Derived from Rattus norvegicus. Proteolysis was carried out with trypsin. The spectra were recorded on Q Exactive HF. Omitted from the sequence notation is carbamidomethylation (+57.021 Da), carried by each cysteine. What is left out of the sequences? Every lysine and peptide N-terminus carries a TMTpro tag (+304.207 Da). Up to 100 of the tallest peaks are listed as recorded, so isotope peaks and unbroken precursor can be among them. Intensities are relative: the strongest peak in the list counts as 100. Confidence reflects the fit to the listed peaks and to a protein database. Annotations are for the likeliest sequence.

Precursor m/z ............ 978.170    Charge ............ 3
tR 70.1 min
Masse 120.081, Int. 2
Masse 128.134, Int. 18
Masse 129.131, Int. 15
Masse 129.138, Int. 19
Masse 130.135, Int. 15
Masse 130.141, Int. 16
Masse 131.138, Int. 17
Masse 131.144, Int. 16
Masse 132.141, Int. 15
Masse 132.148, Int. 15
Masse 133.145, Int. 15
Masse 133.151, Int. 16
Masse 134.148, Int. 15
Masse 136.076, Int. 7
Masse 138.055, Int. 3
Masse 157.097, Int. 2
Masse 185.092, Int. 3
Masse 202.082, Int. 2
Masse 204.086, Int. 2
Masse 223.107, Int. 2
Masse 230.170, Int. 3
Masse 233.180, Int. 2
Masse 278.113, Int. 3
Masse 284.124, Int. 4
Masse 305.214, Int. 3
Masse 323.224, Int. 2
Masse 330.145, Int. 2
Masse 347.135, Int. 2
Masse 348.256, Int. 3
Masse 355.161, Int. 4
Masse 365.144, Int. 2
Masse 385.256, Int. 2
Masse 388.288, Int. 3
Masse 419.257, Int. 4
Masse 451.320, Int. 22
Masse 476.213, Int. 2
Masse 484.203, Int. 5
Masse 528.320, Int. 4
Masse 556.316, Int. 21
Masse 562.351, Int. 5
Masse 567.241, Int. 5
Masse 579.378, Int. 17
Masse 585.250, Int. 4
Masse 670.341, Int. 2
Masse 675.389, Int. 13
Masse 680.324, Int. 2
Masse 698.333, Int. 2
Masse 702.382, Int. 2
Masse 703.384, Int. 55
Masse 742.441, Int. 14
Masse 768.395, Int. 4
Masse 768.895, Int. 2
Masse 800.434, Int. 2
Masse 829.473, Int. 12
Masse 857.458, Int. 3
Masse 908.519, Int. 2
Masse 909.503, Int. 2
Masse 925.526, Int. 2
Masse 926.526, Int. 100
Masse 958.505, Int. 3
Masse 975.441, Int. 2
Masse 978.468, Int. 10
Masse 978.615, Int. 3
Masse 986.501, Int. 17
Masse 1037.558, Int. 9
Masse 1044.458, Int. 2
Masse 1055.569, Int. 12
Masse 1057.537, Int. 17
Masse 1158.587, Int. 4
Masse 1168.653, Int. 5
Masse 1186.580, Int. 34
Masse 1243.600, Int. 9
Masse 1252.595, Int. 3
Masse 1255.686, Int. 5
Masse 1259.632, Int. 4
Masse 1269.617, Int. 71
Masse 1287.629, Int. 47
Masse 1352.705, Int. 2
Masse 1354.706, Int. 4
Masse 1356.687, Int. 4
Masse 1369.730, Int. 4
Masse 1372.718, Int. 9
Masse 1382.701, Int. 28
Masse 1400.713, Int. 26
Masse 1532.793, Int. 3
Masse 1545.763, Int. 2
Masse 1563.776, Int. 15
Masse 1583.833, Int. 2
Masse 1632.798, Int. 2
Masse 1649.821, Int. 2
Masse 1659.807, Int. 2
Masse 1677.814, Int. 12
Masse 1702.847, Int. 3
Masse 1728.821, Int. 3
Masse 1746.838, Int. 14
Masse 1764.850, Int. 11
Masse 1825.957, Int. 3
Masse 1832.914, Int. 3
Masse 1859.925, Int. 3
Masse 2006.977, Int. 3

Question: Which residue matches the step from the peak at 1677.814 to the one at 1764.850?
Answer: It works out to 87.036, which fits serine (S) (residue mass 87.032).

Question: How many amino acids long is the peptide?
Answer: 20 amino acid residues.

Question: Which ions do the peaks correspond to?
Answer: y1 +K = 451.320, y2 +Q = 579.378, y3 +Y = 742.441, y4 +S = 829.473, y5 +P = 926.526, y6 +E = 1055.569, y7 +L = 1168.653, y8 +S = 1255.686, y9 +N = 1369.730, y10 +Y = 1532.793, b1 +N = 419.257, b2 +H = 556.316, b3 +F = 703.384, b4 +P = 800.434, b5 +G = 857.458, b6 +E = 986.501, b7 +A = 1057.537, b8 +E = 1186.580, b9 +T = 1287.629, b10 +L = 1400.713, b11 +Y = 1563.776, b12 +N = 1677.814, b13 +S = 1764.850, b15 +LE = 2006.977, y2-NH3 = 562.351, y5-H2O = 908.519, y5-NH3 = 909.503, y6-H2O = 1037.558, y9-NH3 = 1352.705, b9-H2O = 1269.617, b10-H2O = 1382.701, b11-H2O = 1545.763, b12-H2O = 1659.807, b13-H2O = 1746.838, b14-H2O = 1859.925, a2 = 528.320, a3 = 675.389, a6 = 958.505, a8 = 1158.587, a9 = 1259.632, a10 = 1372.718, a12 = 1649.821, int PS-CO = 157.097, int PS = 185.092, int NS = 202.082, int YN = 278.113, int PGE = 284.124, int YNS-H2O = 347.135, int PGEA = 355.161, int YNS = 365.144, int PSYQ = 476.213, int PGEAE = 484.203, int PGEAET = 585.250, F immonium = 120.081, Y immonium = 136.076, tag ion = 305.214, tag reporter = 128.134, tag reporter = 129.131, tag reporter = 129.138, tag reporter = 130.135, tag reporter = 130.141, tag reporter = 131.138, tag reporter = 131.144, tag reporter = 132.141, tag reporter = 132.148, tag reporter = 133.145, tag reporter = 133.151, tag reporter = 134.148

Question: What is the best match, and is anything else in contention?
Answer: NHFPGEAETLYNSLEPSYQK
ID confidence: 99%

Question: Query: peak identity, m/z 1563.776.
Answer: It is b11 at m/z 1563.776: the first 11 residues (NHFPGEAETLY), charge 1+.

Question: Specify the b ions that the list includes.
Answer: b1, b2, b3, b4, b5, b6, b7, b8, b9, b10, b11, b12, b13 and b15.

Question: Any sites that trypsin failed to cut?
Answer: None present.